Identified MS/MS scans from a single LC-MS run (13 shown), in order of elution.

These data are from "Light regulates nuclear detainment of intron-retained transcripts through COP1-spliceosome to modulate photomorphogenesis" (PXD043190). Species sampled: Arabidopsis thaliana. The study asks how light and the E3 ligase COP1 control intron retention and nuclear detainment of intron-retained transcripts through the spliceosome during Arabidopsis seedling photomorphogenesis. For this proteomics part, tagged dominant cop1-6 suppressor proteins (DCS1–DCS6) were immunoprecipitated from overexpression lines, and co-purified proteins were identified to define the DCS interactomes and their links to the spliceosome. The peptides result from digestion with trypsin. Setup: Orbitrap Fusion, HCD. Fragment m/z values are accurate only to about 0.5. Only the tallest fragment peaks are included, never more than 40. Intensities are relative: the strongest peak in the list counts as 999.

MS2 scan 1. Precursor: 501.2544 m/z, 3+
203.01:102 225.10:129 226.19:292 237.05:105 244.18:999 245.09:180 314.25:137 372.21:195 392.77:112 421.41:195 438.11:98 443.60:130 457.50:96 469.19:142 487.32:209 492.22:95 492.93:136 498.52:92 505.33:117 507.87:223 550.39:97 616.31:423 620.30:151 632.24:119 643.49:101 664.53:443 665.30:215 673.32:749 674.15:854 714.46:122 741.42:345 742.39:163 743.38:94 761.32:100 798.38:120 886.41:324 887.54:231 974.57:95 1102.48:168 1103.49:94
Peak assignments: 226.19 is y2-H2O, 244.18 is y2, 372.21 is y3, 507.87 is y9(2+) or b10-NH3(2+), 616.31 is b6, 664.53 is y12-H2O(2+), 673.32 is b7 or y12(2+), 714.46 is y6, 886.41 is y8, 887.54 is y8 13C
Likeliest peptide: GVDSEKGDENVKPK, probability 90%

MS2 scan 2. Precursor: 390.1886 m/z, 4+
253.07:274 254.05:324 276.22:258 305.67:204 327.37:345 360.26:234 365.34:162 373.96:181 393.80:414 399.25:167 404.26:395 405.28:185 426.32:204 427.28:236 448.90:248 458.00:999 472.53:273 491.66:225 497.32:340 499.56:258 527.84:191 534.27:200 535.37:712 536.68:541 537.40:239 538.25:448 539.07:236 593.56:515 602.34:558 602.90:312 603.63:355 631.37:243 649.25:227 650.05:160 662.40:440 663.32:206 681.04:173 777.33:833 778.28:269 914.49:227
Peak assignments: 305.67 is y7(3+), 404.26 is y3, 448.90 is b9(2+) or y7-H2O(2+), 458.00 is y7(2+), 527.84 is y9-H2O(2+), 536.68 is y9(2+), 602.34 is y10(2+), 662.40 is y5, 663.32 is y5 13C, 777.33 is y6, 778.28 is y6 13C, 914.49 is y7
Likeliest peptide: TPGVMGTHDEETRK, probability 90%

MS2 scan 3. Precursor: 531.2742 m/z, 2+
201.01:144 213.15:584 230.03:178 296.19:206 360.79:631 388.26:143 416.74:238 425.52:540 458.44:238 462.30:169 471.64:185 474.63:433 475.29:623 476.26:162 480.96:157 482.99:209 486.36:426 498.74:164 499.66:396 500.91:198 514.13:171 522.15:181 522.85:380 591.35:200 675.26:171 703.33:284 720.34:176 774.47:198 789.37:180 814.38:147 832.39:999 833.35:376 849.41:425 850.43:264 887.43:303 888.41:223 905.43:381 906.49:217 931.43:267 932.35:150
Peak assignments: 213.15 is b2, 296.19 is y4(2+), 360.79 is y5(2+), 425.52 is y6(2+), 462.30 is y3, 474.63 is y7(2+), 522.15 is parent-H2O(2+), 591.35 is y4, 703.33 is y5-NH3 or a6, 720.34 is y5, 849.41 is y6, 850.43 is y6 13C, 887.43 is b7, 888.41 is b7 13C, 931.43 is y7-NH3, 932.35 is y7-NH3 13C
Likeliest peptide: LVEEEMRR, probability 99%

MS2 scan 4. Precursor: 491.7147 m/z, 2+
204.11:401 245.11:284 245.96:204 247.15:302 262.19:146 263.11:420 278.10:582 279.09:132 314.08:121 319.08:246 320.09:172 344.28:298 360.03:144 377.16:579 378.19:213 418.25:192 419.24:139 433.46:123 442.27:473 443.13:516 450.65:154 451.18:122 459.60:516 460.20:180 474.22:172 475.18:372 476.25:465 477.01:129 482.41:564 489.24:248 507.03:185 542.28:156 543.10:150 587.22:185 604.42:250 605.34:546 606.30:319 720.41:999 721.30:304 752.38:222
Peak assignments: 245.11 is b2-H2O, 263.11 is b2, 278.10 is y2, 360.03 is b3-H2O, 377.16 is y3, 476.25 is y4, 482.41 is parent-H2O(2+), 489.24 is b4-H2O, 507.03 is b4, 605.34 is y5, 720.41 is y6, 721.30 is y6 13C
Likeliest peptide: DM(+15.99)DEVVMK, probability 99%

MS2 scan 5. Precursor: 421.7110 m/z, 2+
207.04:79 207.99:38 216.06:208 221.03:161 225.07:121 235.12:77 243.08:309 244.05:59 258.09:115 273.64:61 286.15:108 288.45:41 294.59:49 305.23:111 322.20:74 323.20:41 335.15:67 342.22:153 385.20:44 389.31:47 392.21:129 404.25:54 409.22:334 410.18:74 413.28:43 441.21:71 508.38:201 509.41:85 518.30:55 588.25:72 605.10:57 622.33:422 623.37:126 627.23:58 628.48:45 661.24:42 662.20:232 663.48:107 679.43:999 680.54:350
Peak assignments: 221.03 is b2, 305.23 is y2-NH3, 322.20 is y2, 335.15 is b3, 392.21 is y3-NH3, 409.22 is y3, 410.18 is y3 13C, 508.38 is y4, 509.41 is y4 13C, 622.33 is y5, 623.37 is y5 13C, 679.43 is y6, 680.54 is y6 13C
Likeliest peptide: YGNVSFR, probability 99%

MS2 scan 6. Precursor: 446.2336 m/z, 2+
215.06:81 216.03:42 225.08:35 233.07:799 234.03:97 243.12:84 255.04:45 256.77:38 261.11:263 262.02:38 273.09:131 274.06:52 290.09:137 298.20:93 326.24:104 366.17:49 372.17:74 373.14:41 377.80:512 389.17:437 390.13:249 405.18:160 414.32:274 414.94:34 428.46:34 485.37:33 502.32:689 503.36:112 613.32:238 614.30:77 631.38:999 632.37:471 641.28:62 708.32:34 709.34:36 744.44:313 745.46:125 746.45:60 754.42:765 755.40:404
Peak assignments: 233.07 is a2, 243.12 is b2-H2O, 261.11 is b2, 273.09 is y2-NH3, 290.09 is y2, 389.17 is y3, 390.13 is b3, 502.32 is y4, 503.36 is y4 13C, 613.32 is y5-H2O, 631.38 is y5, 632.37 is y5 13C, 744.44 is y6, 745.46 is y6 13C
Likeliest peptide: M(+15.99)LEIVDR, probability 90%; else MEKLENK, probability 5%
More than one sequence is compatible with the scan.

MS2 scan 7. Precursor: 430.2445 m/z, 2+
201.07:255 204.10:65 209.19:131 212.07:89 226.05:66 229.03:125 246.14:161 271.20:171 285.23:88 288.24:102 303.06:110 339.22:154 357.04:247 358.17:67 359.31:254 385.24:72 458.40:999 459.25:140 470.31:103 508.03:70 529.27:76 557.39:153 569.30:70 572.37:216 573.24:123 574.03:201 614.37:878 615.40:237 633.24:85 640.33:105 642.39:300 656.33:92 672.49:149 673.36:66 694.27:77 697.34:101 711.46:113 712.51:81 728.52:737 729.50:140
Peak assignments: 229.03 is b2-NH3, 246.14 is b2, 271.20 is y2-NH3, 285.23 is b3-H2O, 288.24 is y2, 303.06 is b3, 359.31 is y3, 385.24 is b4-NH3, 458.40 is y4, 459.25 is y4 13C, 557.39 is y5, 572.37 is b6, 614.37 is y6, 615.40 is y6 13C, 711.46 is y7-NH3, 728.52 is y7, 729.50 is y7 13C
Likeliest peptide: MNGVVAIR, probability 99%

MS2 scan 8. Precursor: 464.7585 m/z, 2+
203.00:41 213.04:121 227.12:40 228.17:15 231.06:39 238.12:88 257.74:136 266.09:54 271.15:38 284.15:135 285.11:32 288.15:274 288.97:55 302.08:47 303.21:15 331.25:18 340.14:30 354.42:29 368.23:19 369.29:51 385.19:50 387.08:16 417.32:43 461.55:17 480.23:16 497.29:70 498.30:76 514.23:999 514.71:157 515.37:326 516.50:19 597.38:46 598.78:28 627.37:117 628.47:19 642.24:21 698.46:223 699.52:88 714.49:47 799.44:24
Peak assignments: 203.00 is b2, 257.74 is y4(2+), 266.09 is y2-H2O, 284.15 is y2 or b3-H2O, 302.08 is b3, 514.23 is y4, 627.37 is y5, 628.47 is y5 13C
Likeliest peptide: MAVIVMHK, probability 98%

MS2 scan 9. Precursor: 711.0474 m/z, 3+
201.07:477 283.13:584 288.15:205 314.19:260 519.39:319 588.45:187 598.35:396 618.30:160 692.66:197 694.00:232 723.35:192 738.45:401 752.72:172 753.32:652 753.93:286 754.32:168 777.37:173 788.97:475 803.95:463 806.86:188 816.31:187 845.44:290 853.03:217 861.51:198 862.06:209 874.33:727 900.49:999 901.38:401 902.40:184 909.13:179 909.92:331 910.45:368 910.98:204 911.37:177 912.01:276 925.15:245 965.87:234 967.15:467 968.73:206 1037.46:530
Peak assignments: 201.07 is b2, 288.15 is y2, 314.19 is b3, 519.39 is y9(2+), 753.32 is y13(2+), 845.44 is y15(2+), 874.33 is y16(2+), 900.49 is y8, 901.38 is y8 13C, 909.92 is y17(2+), 965.87 is y18(2+), 1037.46 is y9
Likeliest peptide: SILAGNAPELQHPNSNSILR, probability 90%

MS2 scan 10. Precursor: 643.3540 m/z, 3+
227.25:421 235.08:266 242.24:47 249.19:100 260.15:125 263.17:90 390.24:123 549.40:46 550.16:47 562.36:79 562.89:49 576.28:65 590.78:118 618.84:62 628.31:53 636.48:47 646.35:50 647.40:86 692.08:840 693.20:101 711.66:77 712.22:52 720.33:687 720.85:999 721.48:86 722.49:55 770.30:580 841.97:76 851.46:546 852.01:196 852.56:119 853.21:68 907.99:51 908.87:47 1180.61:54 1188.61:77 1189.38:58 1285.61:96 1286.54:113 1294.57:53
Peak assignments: 227.25 is b2, 242.24 is y2-H2O, 260.15 is y2, 390.24 is b3, 692.08 is y12(2+), 720.85 is y13(2+), 770.30 is y14(2+), 851.46 is y15(2+), 907.99 is y16(2+), 1188.61 is y10, 1285.61 is y11
Likeliest peptide: LLYVGPPNETDREAILK, probability 99%

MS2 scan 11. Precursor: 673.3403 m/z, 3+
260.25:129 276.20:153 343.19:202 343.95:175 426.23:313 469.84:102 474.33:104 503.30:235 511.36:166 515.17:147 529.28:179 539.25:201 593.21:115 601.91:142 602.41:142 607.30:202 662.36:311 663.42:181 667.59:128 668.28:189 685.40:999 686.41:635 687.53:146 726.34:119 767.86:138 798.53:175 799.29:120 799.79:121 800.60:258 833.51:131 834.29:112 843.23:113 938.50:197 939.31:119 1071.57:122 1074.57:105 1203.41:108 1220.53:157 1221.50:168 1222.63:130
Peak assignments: 260.25 is y2, 343.19 is y6(2+), 474.33 is b9(2+), 515.17 is b5, 593.21 is y11(2+), 601.91 is b12-H2O(2+), 662.36 is b6, 685.40 is y6, 798.53 is y7, 833.51 is b8, 1071.57 is y10, 1220.53 is b12
Likeliest peptide: RPGGFFGNNGSEIPVNDLK, probability 90%

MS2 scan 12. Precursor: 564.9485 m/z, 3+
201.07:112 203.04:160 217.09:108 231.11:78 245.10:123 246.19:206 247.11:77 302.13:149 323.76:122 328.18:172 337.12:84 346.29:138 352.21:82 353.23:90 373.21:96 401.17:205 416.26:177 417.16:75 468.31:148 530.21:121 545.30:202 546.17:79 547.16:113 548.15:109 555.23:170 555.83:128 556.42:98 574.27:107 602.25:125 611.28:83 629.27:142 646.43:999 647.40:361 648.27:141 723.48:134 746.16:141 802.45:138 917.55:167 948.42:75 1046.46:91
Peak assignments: 203.04 is b2, 246.19 is y2, 323.76 is y6(2+), 328.18 is y3-NH3, 373.21 is y7(2+), 416.26 is y4, 530.21 is b5-H2O, 545.30 is y5, 546.17 is y5 13C, 629.27 is b6-H2O or y6-NH3, 646.43 is y6, 647.40 is y6 13C, 746.16 is y14(2+), 802.45 is y8, 917.55 is y9, 948.42 is b9, 1046.46 is y10
Likeliest peptide: DSPFTVEDGVTEAVVK, probability 99%

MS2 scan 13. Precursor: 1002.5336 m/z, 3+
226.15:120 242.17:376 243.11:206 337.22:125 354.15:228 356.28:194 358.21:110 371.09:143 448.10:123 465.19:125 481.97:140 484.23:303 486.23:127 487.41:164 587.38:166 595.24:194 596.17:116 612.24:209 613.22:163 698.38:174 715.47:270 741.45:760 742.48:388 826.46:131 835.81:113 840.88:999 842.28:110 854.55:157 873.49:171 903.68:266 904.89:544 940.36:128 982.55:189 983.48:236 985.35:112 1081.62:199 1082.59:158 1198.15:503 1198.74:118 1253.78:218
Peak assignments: 242.17 is b2, 356.28 is b3, 484.23 is b4, 595.24 is b5-NH3, 612.24 is b5, 741.45 is y6, 742.48 is y6 13C, 840.88 is y14(2+), 854.55 is y7, 904.89 is y15(2+), 982.55 is y8, 1081.62 is y9, 1082.59 is y9 13C, 1198.15 is y20(2+), 1198.74 is b10
Likeliest peptide: (+42.01)-AQNQQPIFQTKPPEQFVQIPINIER, probability 90%